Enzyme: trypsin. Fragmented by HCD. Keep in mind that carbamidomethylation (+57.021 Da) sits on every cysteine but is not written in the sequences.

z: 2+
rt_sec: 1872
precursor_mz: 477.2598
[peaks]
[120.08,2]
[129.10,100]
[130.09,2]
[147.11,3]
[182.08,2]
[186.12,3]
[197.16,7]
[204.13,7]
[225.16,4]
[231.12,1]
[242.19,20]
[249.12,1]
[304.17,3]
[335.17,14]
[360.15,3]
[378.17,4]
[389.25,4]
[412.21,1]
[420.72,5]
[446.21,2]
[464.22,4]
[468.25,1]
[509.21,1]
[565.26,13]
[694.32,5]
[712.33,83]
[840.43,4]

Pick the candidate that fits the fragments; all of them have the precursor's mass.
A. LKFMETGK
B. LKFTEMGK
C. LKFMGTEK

Option B. Count the b and y ions that match: 8 for A, 10 for B and 7 for C.

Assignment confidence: almost certain, 99%
Annotation: 120.08 imm(F); 129.10 y1-H2O; 130.09 y1-NH3; 147.11 y1; 186.12 y2-H2O; 204.13 y2; 225.16 b2-NH3; 242.19 b2; 249.12 int(FT); 335.17 y3; 360.15 int(FTE-H2O); 378.17 int(FTE); 389.25 b3; 412.21 y7-NH3(2+); 420.72 y7(2+); 446.21 y4-H2O; 464.22 y4; 468.25 precursor-H2O(2+); 509.21 int(FTEM); 565.26 y5; 694.32 y6-H2O; 712.33 y6; 840.43 y7